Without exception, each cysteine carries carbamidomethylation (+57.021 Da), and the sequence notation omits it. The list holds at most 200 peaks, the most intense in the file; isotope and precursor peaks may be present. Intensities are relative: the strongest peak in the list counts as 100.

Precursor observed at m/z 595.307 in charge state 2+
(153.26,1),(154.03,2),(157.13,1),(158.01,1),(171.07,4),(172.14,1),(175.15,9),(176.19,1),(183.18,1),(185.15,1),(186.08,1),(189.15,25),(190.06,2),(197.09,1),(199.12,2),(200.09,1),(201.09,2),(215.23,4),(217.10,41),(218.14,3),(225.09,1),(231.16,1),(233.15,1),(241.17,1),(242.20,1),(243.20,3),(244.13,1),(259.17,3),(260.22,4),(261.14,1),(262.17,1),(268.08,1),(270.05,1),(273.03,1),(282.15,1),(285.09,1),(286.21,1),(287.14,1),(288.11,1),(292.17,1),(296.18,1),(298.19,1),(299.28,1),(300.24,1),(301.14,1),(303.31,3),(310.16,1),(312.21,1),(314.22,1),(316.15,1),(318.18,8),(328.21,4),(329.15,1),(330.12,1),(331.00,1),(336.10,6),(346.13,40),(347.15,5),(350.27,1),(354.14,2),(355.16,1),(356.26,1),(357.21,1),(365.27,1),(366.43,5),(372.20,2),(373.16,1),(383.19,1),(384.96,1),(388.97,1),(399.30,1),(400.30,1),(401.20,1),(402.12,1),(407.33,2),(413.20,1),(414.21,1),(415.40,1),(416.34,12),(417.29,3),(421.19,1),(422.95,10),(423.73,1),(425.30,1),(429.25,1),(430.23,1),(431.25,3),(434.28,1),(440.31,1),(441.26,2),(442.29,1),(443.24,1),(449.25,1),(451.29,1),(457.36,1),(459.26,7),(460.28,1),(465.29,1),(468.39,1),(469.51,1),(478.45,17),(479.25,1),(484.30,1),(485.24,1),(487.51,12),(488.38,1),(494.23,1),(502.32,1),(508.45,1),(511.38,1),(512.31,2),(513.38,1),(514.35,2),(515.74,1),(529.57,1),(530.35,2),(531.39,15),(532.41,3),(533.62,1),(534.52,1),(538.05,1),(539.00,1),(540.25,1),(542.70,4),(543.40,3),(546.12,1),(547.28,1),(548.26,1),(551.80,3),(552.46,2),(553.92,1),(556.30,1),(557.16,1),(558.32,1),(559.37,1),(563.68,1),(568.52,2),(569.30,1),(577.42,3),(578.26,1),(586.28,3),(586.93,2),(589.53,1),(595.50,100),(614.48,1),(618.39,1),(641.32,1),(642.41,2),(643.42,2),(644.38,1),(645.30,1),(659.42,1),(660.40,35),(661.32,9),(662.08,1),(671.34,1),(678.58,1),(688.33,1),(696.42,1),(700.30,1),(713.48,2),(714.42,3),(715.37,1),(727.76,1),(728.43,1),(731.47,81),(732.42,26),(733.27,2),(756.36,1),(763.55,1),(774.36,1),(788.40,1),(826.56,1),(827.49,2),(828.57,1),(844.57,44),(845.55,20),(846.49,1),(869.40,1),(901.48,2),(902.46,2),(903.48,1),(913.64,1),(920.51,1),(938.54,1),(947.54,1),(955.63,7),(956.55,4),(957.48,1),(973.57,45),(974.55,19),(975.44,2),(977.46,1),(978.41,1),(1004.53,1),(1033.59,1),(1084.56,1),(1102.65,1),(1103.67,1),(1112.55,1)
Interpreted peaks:
175.15	y1
303.31	y2
416.34	y3
531.39	y4
660.40	y5
731.47	y6
366.43	y6^2
844.57	y7
422.95	y7^2
973.57	y8
487.51	y8^2
551.80	y9^2
217.10	b2
346.13	b3
459.26	b4
530.35	b5
514.35	y4-NH3
642.41	y5-H2O
713.48	y6-H2O
714.42	y6-NH3
827.49	y7-NH3
955.63	y8-H2O
478.45	y8-H2O^2
328.21	b3-H2O
441.26	b4-H2O
512.31	b5-H2O
189.15	a2
318.18	a3
431.25	a4
417.29	y3 iso1
442.29	b4-H2O iso1
460.28	b4 iso1
532.41	y4 iso1
661.32	y5 iso1
715.37	y6-NH3 iso1
732.42	y6 iso1
828.57	y7-NH3 iso1
845.55	y7 iso1
974.55	y8 iso1
Ranked matches: {"SEELAEDIKR": "high, 99%"}
Chemical formula: C49H84N14O20
Explained intensity: 66%
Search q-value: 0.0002
Observed mass: 1188.599 Da

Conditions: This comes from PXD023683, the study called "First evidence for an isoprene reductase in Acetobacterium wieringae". Conditions of this sample: organism: enrichment culture (Acetobacterium wieringae and Comamonas sp.); material: cells; medium: H2/bicarbonate minimal medium; treatment: isoprene; time: 10 days. Cleavage enzyme: trypsin. Setup: Orbitrap Fusion Lumos, HCD. MS2 resolution: low (0.5 m/z tolerance).